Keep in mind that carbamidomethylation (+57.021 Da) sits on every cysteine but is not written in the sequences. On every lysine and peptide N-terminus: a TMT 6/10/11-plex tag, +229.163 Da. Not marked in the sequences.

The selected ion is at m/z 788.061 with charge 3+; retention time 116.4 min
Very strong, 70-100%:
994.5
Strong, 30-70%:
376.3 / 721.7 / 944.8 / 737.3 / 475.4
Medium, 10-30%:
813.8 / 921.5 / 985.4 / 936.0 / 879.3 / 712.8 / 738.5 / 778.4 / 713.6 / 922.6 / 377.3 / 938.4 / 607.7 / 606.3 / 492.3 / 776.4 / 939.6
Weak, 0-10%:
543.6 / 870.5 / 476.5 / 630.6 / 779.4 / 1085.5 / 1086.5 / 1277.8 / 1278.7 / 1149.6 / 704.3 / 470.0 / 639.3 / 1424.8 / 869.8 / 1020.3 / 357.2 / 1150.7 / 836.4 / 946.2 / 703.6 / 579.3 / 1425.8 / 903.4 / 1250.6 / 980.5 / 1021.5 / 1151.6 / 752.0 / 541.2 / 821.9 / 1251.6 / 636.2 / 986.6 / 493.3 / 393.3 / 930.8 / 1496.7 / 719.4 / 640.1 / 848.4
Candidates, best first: {"YVSGTPSPMQFCGDMVK": "99%"}
Chemical formula: C98[13C]8H166N22[15N]2O30S3; Calculated mass: 2361.1573 Da; Precursor neutral mass: 2361.161 Da; Stretches of unproven order: P6-S7, P8-M9, G13-D14
Fragment annotation: y1 (376.3); y2 (475.4); y3 (606.3); y5 (778.4); y6 (938.4); y7 (1085.5); y7^2 (543.6); y8^2 (607.7); y10^2 (721.7); y12^2 (813.8); y15^2 (936.0); b1 (393.3); b2 (492.3); b3 (579.3); b4 (636.2); b5 (737.3); b7 (921.5); b9 (1149.6); b10 (1277.8); b10^2 (639.3); b11 (1424.8); b14^2 (879.3); b15^2 (944.8); b5-H2O (719.4); y1 M+1 (377.3); y2 M+1 (476.5); b2 M+1 (493.3); y5 M+1 (779.4); b7 M+1 (922.6); b9 M+1 (1150.7); b10 M+1 (1278.7); b11 M+1 (1425.8)

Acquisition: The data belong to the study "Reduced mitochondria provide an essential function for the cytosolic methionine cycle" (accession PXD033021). The biological material was derived from Paratrimastix pyriformis. The sample: material: cells; tmt channels: differential centrifugation subcellular fractions (LOPIT). Proteins were subjected to digestion with trypsin. Instrument = Orbitrap Fusion; fragmentation = CID. MS2 resolution: low (0.5 m/z tolerance).